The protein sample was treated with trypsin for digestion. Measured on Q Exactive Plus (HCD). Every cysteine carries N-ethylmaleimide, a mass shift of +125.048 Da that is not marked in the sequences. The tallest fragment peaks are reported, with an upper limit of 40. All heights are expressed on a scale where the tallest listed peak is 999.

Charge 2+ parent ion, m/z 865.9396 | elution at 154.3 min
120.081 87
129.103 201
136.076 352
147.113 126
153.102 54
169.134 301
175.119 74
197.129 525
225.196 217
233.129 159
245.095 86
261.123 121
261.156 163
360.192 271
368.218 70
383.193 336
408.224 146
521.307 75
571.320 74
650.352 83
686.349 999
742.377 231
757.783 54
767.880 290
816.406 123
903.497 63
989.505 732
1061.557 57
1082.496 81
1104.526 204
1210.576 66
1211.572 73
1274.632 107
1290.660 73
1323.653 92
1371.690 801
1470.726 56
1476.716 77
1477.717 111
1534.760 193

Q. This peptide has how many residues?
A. 15 amino acid residues.

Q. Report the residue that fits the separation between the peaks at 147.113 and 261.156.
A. gap=114.043; residue=asparagine (N); residue mass=114.043

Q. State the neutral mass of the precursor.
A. The neutral mass is 1729.865 Da, from (m/z − 1.00728) × 2.

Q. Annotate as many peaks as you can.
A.
- 120.081: immonium F
- 129.103: y1-H2O
- 136.076: immonium Y
- 147.113: y1
- 169.134: a2
- 197.129: b2
- 233.129: int. PY-CO
- 261.123: int. PY
- 261.156: y2
- 360.192: b3
- 383.193: int. PGID
- 408.224: y3
- 521.307: y4
- 650.352: y5
- 686.349: y12++
- 742.377: b7
- 767.880: y13++
- 816.406: y14++
- 989.505: y8
- 1104.526: y9
- 1210.576: b11
- 1211.572: b11 isotope
- 1274.632: y11
- 1323.653: b12
- 1371.690: y12
- 1470.726: b13
- 1534.760: y13

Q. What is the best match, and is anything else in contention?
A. VPYPGIDPNQELFNK
Estimated probability: 0.99